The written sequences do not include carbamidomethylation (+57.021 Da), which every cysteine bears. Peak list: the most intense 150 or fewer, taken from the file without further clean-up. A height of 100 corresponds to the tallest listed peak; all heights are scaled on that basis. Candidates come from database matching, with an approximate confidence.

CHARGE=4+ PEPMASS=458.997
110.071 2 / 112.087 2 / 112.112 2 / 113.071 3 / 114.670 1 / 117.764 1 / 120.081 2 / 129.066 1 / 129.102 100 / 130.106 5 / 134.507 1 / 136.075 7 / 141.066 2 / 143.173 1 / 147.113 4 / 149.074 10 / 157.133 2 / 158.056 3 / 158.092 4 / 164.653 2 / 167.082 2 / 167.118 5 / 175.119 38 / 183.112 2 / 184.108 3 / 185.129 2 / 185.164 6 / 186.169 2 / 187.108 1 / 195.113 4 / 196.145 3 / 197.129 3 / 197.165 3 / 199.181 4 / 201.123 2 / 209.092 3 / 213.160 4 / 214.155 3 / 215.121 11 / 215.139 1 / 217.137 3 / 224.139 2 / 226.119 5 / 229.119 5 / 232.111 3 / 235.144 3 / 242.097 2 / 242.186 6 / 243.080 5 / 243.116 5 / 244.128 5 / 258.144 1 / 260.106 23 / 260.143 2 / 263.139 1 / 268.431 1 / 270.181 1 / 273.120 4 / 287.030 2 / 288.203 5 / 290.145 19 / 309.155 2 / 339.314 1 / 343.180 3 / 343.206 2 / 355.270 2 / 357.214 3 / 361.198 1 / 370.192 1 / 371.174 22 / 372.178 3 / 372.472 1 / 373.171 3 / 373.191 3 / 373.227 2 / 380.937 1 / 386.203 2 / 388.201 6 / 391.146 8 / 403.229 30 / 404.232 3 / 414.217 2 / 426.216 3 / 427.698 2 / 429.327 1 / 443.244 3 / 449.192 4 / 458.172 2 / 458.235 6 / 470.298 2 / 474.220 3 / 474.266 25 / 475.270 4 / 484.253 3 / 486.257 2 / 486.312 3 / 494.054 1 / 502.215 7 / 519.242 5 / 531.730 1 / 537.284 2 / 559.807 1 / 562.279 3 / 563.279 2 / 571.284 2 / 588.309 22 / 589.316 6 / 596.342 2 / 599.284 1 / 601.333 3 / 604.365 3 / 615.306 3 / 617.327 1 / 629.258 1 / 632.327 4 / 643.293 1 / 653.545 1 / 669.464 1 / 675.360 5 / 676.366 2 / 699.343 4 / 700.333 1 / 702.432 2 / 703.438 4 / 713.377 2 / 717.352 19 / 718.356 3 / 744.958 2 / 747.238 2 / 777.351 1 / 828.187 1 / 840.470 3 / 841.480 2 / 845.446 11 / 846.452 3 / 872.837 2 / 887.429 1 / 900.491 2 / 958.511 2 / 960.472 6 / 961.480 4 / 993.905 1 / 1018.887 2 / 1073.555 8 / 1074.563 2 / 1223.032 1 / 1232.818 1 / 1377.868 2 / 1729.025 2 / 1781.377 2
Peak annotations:
175.119 → y1
290.145 → y2
403.229 → y3
474.266 → y4
588.309 → y5
717.352 → y6
845.446 → y7
960.472 → y8
1073.555 → y9
537.284 → y9++
601.333 → y10++
260.143 → b2
388.201 → b3
519.242 → b4
632.327 → b5
158.092 → y1-NH3
273.120 → y2-NH3
386.203 → y3-NH3
571.284 → y5-NH3
699.343 → y6-H2O
414.217 → y7-H2O++
243.116 → b2-NH3
370.192 → b3-H2O
371.174 → b3-NH3
502.215 → b4-NH3
486.257 → b8-NH3++
157.133 → int AI-CO
185.129 → int AI
201.123 → int LD-CO
229.119 → int LD
232.111 → int MQ-CO
242.186 → int LK
244.128 → int DK
258.144 → int KE
260.106 → int MQ
355.270 → int LKL
357.214 → int KLD
373.171 → int DKE
373.191 → int QML
373.227 → int MLK
391.146 → int MQM
470.298 → int LKLD
486.312 → int MLKL
112.087 → imm. R-NH3
372.178 → b3-NH3 iso1
404.232 → y3 iso1
475.270 → y4 iso1
589.316 → y5 iso1
718.356 → y6 iso1
846.452 → y7 iso1
961.480 → y8 iso1
1074.563 → y9 iso1
Candidate: KMQMLKLDKENAIDR - 0.50 / KMQMLKLDKENALDR - 0.50
Mass alone cannot separate the I and L versions.
Precursor neutral mass: 1831.959 Da

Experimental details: The sample was prepared from Homo sapiens. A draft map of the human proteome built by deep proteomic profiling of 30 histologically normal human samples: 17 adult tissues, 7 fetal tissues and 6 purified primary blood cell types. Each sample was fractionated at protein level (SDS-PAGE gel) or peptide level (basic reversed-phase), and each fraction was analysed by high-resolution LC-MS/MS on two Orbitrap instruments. The sample: clinical group: histologically normal; time: adult; material: rectum; extract: basic reversed-phase peptide fractionation; method: basic reversed-phase fractionation, LTQ Orbitrap Elite; fraction: 12. Protein digestion was performed with trypsin. Peptides were fragmented with HCD.